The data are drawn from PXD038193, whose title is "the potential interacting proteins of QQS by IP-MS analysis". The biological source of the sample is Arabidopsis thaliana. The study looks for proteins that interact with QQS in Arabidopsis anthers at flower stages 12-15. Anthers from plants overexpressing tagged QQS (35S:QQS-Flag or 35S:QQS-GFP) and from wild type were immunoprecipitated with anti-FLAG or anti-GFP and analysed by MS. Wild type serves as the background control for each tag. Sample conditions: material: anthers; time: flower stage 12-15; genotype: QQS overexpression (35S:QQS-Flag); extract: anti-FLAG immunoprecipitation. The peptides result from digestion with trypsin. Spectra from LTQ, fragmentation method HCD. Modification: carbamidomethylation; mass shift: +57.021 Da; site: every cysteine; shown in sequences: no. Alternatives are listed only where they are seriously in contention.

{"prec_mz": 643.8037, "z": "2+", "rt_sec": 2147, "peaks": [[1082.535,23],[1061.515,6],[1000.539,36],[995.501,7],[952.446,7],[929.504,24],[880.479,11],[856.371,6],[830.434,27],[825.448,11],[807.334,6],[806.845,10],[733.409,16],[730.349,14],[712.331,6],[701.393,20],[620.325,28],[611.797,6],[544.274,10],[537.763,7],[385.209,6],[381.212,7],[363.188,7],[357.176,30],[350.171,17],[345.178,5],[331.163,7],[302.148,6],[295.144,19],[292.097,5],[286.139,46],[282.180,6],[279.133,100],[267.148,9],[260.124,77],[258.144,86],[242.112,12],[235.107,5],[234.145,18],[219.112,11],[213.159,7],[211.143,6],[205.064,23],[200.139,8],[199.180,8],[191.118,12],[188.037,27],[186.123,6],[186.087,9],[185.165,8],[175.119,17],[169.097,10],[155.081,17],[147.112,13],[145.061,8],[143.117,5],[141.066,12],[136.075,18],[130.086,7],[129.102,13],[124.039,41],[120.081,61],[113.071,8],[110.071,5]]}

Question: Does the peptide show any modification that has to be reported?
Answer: Yes, as follows: oxidation on M2.

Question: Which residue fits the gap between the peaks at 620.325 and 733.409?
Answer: The spacing of 113.084 matches leucine or isoleucine (L/I), whose residue mass is 113.084.

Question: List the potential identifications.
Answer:
1) GM[Oxidation]SDFLGSLESK - 99%

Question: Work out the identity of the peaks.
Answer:
- 120.08: imm(F)
- 129.10: y1-18
- 130.09: y1-17
- 141.07: b2-64
- 147.11: y1
- 205.06: b2
- 234.15: y2
- 258.14: internal LGS
- 292.10: b3
- 345.18: y3-18
- 363.19: y3
- 611.80: prec-64^2+
- 620.33: y6
- 733.41: y7
- 880.48: y8
- 995.50: y9
- 1082.54: y10

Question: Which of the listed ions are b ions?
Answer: b2 and b3.

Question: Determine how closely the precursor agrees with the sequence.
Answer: The mass error is +5.3 ppm, as the calculated m/z is 643.8003.

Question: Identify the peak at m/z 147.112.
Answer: Ion y1 is the peak at m/z 147.112: the last residue (K), charge 1+.

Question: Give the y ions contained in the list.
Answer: y1, y2, y3, y6, y7, y8, y9 and y10.